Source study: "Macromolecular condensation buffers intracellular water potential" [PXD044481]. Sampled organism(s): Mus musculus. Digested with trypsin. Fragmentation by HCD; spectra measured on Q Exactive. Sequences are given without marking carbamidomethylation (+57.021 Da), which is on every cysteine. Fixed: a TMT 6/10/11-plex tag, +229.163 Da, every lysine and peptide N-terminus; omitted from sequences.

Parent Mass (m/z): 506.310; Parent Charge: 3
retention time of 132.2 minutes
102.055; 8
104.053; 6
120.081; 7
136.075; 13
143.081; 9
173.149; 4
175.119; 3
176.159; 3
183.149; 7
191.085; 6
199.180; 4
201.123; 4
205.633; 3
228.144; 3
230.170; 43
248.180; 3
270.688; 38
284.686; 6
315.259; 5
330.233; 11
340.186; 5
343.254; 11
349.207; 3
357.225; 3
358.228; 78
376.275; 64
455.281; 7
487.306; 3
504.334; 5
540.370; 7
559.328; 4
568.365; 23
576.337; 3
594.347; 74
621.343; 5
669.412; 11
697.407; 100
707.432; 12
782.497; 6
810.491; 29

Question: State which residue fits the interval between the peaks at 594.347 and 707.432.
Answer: The observed gap, 113.085, agrees with the residue mass of leucine or isoleucine (L/I), 113.084.

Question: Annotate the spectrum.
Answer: 376.28 is y1 +K | 594.35 is y3 +SM | 707.43 is y4 +L | 358.23 is b1 +Q | 455.28 is b2 +P | 568.37 is b3 +I | 697.41 is b4 +E | 810.49 is b5 +L | 576.34 is y3-H2O | 330.23 is a1 | 540.37 is a3 | 669.41 is a4 | 782.50 is a5 | 201.12 is internal LS | 340.19 is internal PIE | 102.06 is imm(E) | 104.05 is imm(M) | 230.17 is intact tag

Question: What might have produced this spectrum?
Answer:
- QPIELLSMK, 0.99

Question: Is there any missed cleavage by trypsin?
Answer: It has none.

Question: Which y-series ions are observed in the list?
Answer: y1, y3 and y4.